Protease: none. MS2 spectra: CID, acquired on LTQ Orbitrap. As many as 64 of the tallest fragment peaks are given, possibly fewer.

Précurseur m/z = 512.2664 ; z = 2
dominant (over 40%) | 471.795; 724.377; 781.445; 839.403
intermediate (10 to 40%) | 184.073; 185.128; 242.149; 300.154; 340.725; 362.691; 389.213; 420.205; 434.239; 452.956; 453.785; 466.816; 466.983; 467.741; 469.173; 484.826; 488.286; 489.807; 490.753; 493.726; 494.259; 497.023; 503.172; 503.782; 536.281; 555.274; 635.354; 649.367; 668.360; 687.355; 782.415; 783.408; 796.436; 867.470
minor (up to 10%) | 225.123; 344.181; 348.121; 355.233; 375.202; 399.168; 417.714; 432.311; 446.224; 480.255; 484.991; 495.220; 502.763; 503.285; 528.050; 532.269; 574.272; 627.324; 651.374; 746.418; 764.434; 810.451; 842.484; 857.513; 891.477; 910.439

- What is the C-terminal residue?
  The residue is alanine (A).

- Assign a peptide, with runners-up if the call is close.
  1. IADPFFRSA: 0.99

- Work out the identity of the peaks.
  b_2 185.128, b_3 300.154, y_6++ 362.691, y_7++ 420.205, b_8++ 467.741, y_4 480.255, y_5 627.324, y_6 724.377, y_7 839.403, y_8 910.439

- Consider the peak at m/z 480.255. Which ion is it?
  m/z 480.255: y_4, the last 4 residues (FRSA), charge 1+.